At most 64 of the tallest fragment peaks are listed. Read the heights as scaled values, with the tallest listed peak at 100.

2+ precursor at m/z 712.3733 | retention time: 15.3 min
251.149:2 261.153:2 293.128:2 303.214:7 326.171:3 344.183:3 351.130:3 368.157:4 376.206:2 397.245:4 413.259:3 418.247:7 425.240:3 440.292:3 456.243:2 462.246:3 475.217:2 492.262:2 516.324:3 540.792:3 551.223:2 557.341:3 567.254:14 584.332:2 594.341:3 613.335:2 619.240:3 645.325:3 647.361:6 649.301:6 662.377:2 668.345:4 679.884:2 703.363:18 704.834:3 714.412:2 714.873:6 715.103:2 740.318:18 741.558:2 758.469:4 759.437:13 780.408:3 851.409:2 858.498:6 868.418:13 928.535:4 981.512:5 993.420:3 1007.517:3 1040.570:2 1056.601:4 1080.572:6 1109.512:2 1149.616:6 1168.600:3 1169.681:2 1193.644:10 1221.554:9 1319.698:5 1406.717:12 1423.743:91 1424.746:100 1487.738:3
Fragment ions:
prec isotope	1424.746
prec	1423.743
prec-H2O^2	703.363
y6	740.318
y7	868.418
y10	1193.644
y9	1080.572
y8	981.512
b4-H2O	425.240
b3-H2O	326.171
b3	344.183
y9^2	540.792
Rank 1: ETIVLKEGSEYR, high, 90%
Formula: C62H102N16O22 | Calculated monoisotopic mass: 1422.7355 Da | Explained intensity: 57% | Backbone bonds with an ion: 5 of 11 | Protein's organism: Homo sapiens | Observed mass: 1422.732 Da

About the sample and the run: organism=Homo sapiens. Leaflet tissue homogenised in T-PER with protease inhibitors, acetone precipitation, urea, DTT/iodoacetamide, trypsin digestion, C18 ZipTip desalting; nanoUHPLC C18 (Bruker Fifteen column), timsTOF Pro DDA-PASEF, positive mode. Proteins were proteolysed with trypsin.